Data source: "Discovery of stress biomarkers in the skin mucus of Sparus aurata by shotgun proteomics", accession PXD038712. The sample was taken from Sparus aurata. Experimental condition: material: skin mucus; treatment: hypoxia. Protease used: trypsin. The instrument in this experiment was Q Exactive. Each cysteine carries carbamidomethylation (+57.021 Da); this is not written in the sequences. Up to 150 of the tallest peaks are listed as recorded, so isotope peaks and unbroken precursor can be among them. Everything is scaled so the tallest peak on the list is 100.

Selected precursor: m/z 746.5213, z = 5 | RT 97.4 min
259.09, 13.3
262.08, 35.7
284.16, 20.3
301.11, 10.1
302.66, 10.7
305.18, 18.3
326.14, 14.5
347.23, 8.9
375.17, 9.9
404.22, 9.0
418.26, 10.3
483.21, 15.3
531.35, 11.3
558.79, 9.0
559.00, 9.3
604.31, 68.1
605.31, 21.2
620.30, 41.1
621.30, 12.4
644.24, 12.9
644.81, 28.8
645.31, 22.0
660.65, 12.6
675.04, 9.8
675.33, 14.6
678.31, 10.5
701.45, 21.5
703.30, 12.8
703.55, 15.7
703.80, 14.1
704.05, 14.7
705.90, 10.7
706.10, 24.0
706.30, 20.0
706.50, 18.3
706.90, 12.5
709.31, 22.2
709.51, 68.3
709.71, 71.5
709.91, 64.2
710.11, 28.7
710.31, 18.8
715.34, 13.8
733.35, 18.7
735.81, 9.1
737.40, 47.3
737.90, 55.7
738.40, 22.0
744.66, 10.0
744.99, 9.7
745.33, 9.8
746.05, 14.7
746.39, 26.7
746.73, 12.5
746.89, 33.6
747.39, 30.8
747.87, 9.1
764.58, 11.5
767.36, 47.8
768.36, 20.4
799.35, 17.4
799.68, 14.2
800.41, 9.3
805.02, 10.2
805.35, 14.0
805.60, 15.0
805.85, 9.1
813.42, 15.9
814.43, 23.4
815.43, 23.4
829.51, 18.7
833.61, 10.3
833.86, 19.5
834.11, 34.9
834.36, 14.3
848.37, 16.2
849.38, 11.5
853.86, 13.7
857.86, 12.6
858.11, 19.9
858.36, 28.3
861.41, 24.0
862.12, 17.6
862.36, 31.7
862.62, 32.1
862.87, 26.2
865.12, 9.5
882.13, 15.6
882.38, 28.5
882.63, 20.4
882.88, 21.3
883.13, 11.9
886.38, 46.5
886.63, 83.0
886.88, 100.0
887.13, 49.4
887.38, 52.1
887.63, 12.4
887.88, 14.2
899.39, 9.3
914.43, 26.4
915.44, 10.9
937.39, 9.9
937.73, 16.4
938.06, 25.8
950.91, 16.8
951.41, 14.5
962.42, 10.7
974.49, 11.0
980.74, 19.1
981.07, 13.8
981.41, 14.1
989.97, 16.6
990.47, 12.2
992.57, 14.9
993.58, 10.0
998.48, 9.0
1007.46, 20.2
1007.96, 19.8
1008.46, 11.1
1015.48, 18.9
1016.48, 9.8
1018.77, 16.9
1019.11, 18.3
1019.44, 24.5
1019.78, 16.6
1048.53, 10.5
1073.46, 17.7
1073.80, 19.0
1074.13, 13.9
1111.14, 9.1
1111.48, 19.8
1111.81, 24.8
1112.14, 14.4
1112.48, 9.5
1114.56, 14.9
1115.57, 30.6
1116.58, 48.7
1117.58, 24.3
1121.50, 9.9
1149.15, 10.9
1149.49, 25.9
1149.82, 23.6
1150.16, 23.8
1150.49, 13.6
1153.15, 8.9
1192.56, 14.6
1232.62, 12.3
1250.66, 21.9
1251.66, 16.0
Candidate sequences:
  GEPNNYGGQREDCTHINFRGDYWNDEPCSLK - 90%
PTMs: only the fixed ones; Calculated monoisotopic mass: 3727.5805 Da; Mass error: -2.8 ppm; Bond coverage: 12 of 30; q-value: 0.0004; Source protein: Galactose-specific lectin nattectin-like (LOC115585363, A0A671YZS4); Position in protein: 137-167; Taxon: Sparus aurata; Neutral mass: 3727.570 Da
What each peak is: 302.66 y5²⁺, 347.23 y3, 604.31 y5, 605.31 y5+i, 709.31 y29⁵⁺, 709.51 y29⁵⁺+i, 709.71 y29⁵⁺+2i, 709.91 y29⁵⁺+3i, 715.34 y6-H2O, 733.35 y6, 848.37 y7, 849.38 y7+i, 950.91 y15²⁺, 951.41 y15²⁺+i, 962.42 y8, 1007.46 y16²⁺, 1007.96 y16²⁺+i, 1008.46 y16²⁺+2i, 1018.77 y25³⁺, 1019.11 y25³⁺+i, 1019.44 y25³⁺+2i, 1019.78 y25³⁺+3i, 1073.46 b10, 1111.14 y27³⁺, 1111.48 y27³⁺+i, 1111.81 y27³⁺+2i, 1112.14 y27³⁺+3i, 1149.15 y28³⁺, 1149.49 y28³⁺+i, 1149.82 y28³⁺+2i, 1150.16 y28³⁺+3i